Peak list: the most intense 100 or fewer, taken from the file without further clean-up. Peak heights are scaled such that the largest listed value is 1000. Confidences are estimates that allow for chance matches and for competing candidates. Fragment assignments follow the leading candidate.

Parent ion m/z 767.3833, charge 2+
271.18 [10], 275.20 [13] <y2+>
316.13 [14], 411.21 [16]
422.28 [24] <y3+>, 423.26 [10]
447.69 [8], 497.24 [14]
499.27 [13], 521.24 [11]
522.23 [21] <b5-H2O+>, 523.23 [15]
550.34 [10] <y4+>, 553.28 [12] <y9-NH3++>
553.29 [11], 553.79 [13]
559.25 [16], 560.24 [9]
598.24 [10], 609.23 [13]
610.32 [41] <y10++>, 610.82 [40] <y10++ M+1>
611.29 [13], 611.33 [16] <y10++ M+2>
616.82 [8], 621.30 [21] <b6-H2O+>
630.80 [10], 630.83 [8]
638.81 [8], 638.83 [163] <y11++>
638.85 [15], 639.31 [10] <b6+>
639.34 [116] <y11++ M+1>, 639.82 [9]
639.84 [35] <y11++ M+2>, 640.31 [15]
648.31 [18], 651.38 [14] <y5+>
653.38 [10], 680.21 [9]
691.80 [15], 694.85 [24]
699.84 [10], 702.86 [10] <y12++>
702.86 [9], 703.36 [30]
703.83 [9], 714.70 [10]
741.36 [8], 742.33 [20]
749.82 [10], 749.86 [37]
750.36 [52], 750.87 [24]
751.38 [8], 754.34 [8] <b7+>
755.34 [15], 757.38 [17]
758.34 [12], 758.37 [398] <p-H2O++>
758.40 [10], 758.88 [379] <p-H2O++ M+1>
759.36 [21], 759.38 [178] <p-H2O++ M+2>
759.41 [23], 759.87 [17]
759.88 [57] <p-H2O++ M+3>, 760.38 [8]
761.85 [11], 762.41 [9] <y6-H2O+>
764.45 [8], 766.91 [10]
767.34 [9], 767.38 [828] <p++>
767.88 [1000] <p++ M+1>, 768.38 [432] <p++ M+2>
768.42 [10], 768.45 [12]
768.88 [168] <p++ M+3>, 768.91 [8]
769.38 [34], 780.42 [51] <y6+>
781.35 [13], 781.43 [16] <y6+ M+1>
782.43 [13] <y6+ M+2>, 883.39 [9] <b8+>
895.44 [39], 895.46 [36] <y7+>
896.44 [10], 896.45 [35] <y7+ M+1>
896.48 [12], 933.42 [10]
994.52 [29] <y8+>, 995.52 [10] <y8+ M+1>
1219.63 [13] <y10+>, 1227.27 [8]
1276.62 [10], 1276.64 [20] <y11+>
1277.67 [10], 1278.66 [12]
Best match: EQGPQVDETQFKK
Certainty: 99%
PTMs: none
Theoretical neutral mass: 1532.7471 Da
Matched intensity: 82%
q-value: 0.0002
Protein match: Aldehyde dehydrogenase, mitochondrial (Aldh2, P47738)
Taxon: Mus musculus

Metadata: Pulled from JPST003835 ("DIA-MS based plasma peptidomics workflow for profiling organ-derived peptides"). Taxonomy: Mus musculus. The sample: material: liver; extract: endogenous peptide extract. Sample preparation did not include digestion with a protease. MS used: timsTOF HT.